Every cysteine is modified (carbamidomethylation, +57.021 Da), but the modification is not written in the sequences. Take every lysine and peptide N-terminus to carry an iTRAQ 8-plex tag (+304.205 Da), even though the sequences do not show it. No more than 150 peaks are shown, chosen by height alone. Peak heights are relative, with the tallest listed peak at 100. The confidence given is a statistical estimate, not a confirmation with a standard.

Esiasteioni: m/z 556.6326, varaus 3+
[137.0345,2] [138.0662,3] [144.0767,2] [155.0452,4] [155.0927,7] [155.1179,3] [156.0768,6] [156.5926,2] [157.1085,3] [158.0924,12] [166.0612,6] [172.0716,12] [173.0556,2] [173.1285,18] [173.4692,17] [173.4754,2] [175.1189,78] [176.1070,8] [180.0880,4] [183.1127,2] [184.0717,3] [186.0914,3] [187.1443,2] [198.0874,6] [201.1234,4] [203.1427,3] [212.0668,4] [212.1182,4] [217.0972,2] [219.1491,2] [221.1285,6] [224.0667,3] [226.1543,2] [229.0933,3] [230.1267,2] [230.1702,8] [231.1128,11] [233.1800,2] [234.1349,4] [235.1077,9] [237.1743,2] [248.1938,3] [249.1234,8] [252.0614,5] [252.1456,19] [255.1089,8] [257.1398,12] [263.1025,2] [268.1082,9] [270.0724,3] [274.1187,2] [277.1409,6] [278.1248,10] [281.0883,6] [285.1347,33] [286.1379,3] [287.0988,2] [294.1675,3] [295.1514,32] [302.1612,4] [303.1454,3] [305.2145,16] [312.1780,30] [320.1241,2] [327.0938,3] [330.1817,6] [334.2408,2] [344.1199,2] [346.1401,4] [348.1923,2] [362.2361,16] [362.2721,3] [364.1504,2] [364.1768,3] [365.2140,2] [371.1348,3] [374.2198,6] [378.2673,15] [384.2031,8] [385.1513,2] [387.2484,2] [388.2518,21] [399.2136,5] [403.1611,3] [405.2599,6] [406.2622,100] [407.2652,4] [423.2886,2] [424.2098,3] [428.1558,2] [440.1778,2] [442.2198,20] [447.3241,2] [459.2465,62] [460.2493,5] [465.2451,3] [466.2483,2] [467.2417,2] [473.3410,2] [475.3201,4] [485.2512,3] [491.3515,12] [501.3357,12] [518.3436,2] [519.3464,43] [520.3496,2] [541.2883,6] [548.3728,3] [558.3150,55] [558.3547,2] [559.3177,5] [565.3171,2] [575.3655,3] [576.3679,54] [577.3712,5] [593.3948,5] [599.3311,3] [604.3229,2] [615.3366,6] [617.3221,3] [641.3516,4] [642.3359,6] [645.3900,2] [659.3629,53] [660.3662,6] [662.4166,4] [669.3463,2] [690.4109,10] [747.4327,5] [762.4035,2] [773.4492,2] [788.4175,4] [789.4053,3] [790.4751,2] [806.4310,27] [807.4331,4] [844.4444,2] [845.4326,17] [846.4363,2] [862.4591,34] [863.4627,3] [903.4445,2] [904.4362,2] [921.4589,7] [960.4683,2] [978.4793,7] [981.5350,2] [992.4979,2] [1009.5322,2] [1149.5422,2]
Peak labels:
| m/z | ion |
|---|---|
| 144.0767 | int(GN-CO) |
| 156.5926 | y2^2 |
| 157.1085 | y1-H2O |
| 158.0924 | y1-NH3 |
| 172.0716 | int(GN) |
| 173.0556 | int(GD) |
| 173.1285 | int(TV-CO) |
| 175.1189 | y1 |
| 183.1127 | int(TV-H2O) |
| 201.1234 | int(TV) |
| 221.1285 | int(FT-CO) |
| 229.0933 | int(GNG) |
| 230.1267 | y3^2 |
| 231.1128 | int(FT-H2O) |
| 235.1077 | int(DF-CO) |
| 249.1234 | int(FT) |
| 257.1398 | int(FH-CO) |
| 263.1025 | int(DF) |
| 285.1347 | int(FH) |
| 286.1379 | int(FH) M+1 |
| 287.0988 | int(NGD) |
| 294.1675 | y2-H2O |
| 295.1514 | y2-NH3 |
| 305.2145 | tag ion |
| 312.1780 | y2 |
| 320.1241 | int(GDF) |
| 330.1817 | y5^2 |
| 344.1199 | int(GNGD) |
| 346.1401 | int(DFT-H2O) |
| 348.1923 | int(FTV) |
| 364.1504 | int(DFT) |
| 378.2673 | a1 |
| 384.2031 | int(VFH) |
| 406.2622 | b1 |
| 407.2652 | b1 M+1 |
| 442.2198 | y3-NH3 |
| 459.2465 | y3 |
| 460.2493 | y3 M+1 |
| 485.2512 | int(TVFH) |
| 491.3515 | a2 |
| 501.3357 | b2-H2O |
| 519.3464 | b2 |
| 520.3496 | b2 M+1 |
| 541.2883 | y4-NH3 |
| 548.3728 | a3 |
| 558.3150 | y4 |
| 558.3547 | b3-H2O |
| 559.3177 | y4 M+1 |
| 576.3679 | b3 |
| 577.3712 | b3 M+1 |
| 641.3516 | y5-H2O |
| 642.3359 | y5-NH3 |
| 659.3629 | y5 |
| 660.3662 | y5 M+1 |
| 662.4166 | a4 |
| 690.4109 | b4 |
| 747.4327 | b5 |
| 788.4175 | y6-H2O |
| 789.4053 | y6-NH3 |
| 806.4310 | y6 |
| 807.4331 | y6 M+1 |
| 844.4444 | b6-H2O |
| 845.4326 | b6-NH3 |
| 846.4363 | b6-NH3 M+1 |
| 862.4591 | b6 |
| 863.4627 | b6 M+1 |
| 903.4445 | y7-H2O |
| 904.4362 | y7-NH3 |
| 921.4589 | y7 |
| 960.4683 | y8-H2O |
| 978.4793 | y8 |
| 981.5350 | a7 |
| 992.4979 | b7-NH3 |
| 1009.5322 | b7 |
| 1149.5422 | y10 |
Proposed peptide: TLGNGDFTVFHR - very strong
Molecular formula: C68[13C]7H114N21[15N]O21
Precursor error: +1.5 ppm
Bond coverage: 11 of 11
Precursor neutral mass: 1666.876 Da
Order taken from the database: none

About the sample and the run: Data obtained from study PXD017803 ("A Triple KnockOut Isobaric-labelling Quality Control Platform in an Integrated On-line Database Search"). In terms of species, the sample is from Saccharomyces cerevisiae. Enzymatic digestion was performed using trypsin. Precursor fragmentation: HCD.